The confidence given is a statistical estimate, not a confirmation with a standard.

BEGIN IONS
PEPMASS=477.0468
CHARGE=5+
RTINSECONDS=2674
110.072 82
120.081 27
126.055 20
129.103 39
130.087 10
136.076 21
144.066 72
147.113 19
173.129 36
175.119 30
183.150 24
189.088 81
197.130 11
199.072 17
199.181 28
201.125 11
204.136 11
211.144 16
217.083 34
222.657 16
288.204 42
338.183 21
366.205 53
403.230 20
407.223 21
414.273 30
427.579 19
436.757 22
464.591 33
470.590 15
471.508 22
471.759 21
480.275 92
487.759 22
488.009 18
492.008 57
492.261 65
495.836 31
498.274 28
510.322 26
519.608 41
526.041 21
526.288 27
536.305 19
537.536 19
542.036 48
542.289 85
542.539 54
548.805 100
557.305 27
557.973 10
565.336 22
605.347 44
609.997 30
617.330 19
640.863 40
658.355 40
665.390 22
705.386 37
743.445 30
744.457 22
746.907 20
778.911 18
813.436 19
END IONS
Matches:
#1 DTSLHSALM[+15.9949]EAIHSAGGKDRLR, 0.99
Elemental formula: C98H165N33O34S
Backbone bonds with an ion: 14 of 21
Protein: Protein cordon-bleu (COBL, O75128)
Protein's organism: Homo sapiens
Neutral mass: 2380.198 Da
Fragment assignments: 548.805 y10++; 480.275 y9++; 110.072 Imm-H; 189.088 a2; 366.205 y10+++; 605.347 y11++; 288.204 y2; 519.608 y14+++; 640.863 y12++; 705.386 y13++; 173.129 int. SL-CO; 217.083 b2; 175.119 y1; 609.997 y17+++; 557.305 y15+++; 436.757 y8++; 744.457 y6; 471.759 y9-NH3++; 338.183 int. SLH; 746.907 y14-CH4SO++; 427.579 y12+++; 778.911 y14++; 199.072 b2-H2O; 222.657 y3++; 470.590 y13+++; 201.125 int. SL

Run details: This one is from Homo sapiens. Proteolysis: trypsin. Peptides were fragmented with HCD.